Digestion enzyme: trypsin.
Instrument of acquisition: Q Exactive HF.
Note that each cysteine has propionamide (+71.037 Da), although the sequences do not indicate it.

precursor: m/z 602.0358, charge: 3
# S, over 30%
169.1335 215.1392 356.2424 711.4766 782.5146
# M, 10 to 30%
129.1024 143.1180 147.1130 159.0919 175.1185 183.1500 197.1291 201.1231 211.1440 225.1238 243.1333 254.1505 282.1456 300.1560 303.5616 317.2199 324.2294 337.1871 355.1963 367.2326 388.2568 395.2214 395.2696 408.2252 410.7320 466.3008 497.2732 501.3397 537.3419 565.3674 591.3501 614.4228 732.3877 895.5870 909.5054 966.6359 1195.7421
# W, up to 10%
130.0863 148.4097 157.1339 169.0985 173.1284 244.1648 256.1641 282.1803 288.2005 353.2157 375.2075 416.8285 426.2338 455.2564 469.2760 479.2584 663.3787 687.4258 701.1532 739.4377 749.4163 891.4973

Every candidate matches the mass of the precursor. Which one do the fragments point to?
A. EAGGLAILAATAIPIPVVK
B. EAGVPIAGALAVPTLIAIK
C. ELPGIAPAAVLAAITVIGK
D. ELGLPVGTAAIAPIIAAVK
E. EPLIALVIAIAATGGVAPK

D: ELGLPVGTAAIAPIIAAVK.

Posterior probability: 0.99
Fragment annotation: 147.11 (y1), 317.22 (y3), 388.26 (y4), 501.34 (y5), 614.42 (y6), 711.48 (y7), 356.24 (y7^2), 782.51 (y8), 966.64 (y10), 1195.74 (y13), 243.13 (b2), 300.16 (b3), 909.51 (b10), 129.10 (y1-H2O), 130.09 (y1-NH3), 687.43 (y15-H2O^2), 225.12 (b2-H2O), 282.15 (b3-H2O), 591.35 (b6-H2O), 749.42 (b8-H2O), 891.50 (b10-H2O), 215.14 (a2), 169.10 (internal-AP), 169.13 (internal-PV-CO), 183.15 (internal-LP-CO), 197.13 (internal-PV), 211.14 (internal-LP), 254.15 (internal-PVG), 256.16 (internal-AAI), 282.18 (internal-IAP), 324.23 (internal-PII), 355.20 (internal-PVGT), 367.23 (internal-GLPV), 426.23 (internal-PVGTA), 466.30 (internal-PIIAA), 497.27 (internal-PVGTAA), 565.37 (internal-PIIAAV)